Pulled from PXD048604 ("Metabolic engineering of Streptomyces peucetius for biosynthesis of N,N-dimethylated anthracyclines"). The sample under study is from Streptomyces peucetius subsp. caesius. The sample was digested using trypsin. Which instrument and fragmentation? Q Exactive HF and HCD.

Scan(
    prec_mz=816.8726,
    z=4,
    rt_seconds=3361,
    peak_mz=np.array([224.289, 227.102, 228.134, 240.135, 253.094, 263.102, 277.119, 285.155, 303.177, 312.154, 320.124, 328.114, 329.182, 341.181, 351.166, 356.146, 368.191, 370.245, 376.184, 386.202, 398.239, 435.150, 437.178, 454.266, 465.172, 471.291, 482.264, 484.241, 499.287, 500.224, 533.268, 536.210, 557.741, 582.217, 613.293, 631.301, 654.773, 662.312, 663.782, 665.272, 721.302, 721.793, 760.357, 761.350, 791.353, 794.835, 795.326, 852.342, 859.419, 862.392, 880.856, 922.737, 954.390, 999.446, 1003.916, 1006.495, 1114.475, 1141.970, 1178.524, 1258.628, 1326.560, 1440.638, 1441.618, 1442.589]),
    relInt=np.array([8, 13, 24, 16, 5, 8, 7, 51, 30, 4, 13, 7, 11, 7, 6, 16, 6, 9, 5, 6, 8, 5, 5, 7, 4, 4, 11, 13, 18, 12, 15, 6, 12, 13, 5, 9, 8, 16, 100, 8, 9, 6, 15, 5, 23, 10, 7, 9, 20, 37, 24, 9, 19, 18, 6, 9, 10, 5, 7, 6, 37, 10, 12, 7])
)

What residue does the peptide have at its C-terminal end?
Arginine, i.e. R.

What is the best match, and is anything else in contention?
* GINLTPEEKFEVFGDFDPDDHAEETEQR [99%]

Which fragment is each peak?
227.102 -> internal-PE, 228.134 -> internal-IN, 253.094 -> internal-DH, 263.102 -> internal-DF, 277.119 -> internal-FE, 285.155 -> b3, 303.177 -> y2, 320.124 -> internal-FGD, 328.114 -> internal-DPD, 329.182 -> internal-NLT, 356.146 -> internal-PEE, 370.245 -> a4, 376.184 -> internal-FEV, 398.239 -> b4, 435.150 -> internal-GDFD, 465.172 -> internal-PDDH, 471.291 -> a5, 482.264 -> b5-NH3, 484.241 -> internal-PEEK, 499.287 -> b5, 500.224 -> y8^2+, 533.268 -> y4, 536.210 -> internal-PDDHA, 557.741 -> y9^2+, 654.773 -> y11-H2O^2+, 662.312 -> y5, 663.782 -> y11^2+, 721.302 -> y12^2+, 791.353 -> y6, 794.835 -> y13^2+, 852.342 -> y14^2+, 862.392 -> y7, 880.856 -> y15^2+, 922.737 -> y23^3+, 954.390 -> y16^2+, 999.446 -> y8, 1003.916 -> y17^2+, 1114.475 -> y9, 1141.970 -> y19^2+, 1258.628 -> b11, 1326.560 -> y11

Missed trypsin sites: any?
1 found, after K9.

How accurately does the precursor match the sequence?
The error is +2.5 ppm relative to the theoretical m/z of 816.8706.

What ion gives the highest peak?
The ion y11^2+ accounts for m/z 663.782: the last 11 residues (PDDHAEETEQR), charge 2+.

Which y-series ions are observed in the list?
y2, y4, y5, y6, y7, y8, y9, y11, y12, y13, y14, y15, y16, y17, y19 and y23.